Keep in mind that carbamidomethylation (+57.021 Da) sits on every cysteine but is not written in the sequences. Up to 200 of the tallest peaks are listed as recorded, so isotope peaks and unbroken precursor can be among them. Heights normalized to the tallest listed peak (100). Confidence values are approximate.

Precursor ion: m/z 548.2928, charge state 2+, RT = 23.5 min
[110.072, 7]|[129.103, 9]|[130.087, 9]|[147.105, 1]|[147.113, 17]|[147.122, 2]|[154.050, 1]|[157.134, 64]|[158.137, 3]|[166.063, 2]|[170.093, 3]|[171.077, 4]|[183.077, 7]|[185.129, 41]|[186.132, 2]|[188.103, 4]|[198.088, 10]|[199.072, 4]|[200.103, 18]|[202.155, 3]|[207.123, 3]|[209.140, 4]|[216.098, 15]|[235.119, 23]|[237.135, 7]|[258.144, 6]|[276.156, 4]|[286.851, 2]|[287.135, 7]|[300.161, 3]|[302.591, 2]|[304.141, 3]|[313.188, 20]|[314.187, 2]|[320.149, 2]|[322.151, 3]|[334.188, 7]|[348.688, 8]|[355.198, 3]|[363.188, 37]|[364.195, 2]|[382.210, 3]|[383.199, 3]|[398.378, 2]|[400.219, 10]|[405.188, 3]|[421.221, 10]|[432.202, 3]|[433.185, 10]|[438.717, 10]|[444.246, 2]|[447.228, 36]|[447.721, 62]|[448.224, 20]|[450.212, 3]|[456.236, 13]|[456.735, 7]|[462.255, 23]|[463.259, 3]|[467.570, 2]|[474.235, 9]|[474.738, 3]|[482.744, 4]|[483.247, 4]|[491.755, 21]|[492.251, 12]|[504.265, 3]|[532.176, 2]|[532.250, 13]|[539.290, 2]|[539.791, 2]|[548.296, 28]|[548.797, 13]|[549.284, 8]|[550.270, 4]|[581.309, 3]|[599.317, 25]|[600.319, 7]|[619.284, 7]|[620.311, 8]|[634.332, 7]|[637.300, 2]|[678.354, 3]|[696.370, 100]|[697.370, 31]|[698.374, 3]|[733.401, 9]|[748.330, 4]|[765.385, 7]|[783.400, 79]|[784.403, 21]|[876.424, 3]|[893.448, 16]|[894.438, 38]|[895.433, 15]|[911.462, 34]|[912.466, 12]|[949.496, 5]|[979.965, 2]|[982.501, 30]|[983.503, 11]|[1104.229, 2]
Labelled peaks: immonium H (110.072); y1-H2O (129.103); y1-NH3 (130.087); y1 (147.113); a2 (157.134); a2 isotope (158.137); b2 (185.129); b2 isotope (186.132); QS-CO internal (188.103); QS-H2O internal (198.088); AQ internal (200.103); PH-CO internal (207.123); HV-CO internal (209.140); QS internal (216.098); PH internal (235.119); HV internal (237.135); y2-H2O (258.144); y2 (276.156); AQS internal (287.135); y5(2+) (300.161); SPH-H2O internal (304.141); b3 (313.188); SPH internal (322.151); PHV internal (334.188); y6(2+) (348.688); y3 (363.188); b4-H2O (382.210); b4 (400.219); SPHV internal (421.221); y4-H2O (444.246); y8-H2O(2+) (447.228); y8-NH3(2+) (447.721); y8-NH3(2+) isotope (448.224); QSPH internal (450.212); y8(2+) (456.236); y8(2+) isotope (456.735); y4 (462.255); y4 isotope (463.259); y9-H2O(2+) (482.744); y9-H2O(2+) isotope (483.247); y9(2+) (491.755); p-H2O(2+) (539.290); p-H2O(2+) isotope (539.791); p(2+) (548.296); p(2+) isotope (548.797); y5-H2O (581.309); y5 (599.317); y5 isotope (600.319); b6 (634.332); y6-H2O (678.354); y6 (696.370); y6 isotope (697.370); y6 2nd isotope (698.374); b7 (733.401); y7-H2O (765.385); y7 (783.400); y7 isotope (784.403); y8-H2O (893.448); y8-NH3 (894.438); y8 (911.462); y8 isotope (912.466); y9 (982.501); y9 isotope (983.503)
Best hit: LAQSPHVSEK (99%)
Mods: none | Molecular formula: C47H78N14O16 | Calculated mass: 1094.5720 Da | Mass error: -0.9 ppm | Matched intensity: 86% | Measured neutral mass: 1094.571 Da

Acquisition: The sample was taken from Homo sapiens. Ions fragmented via HCD.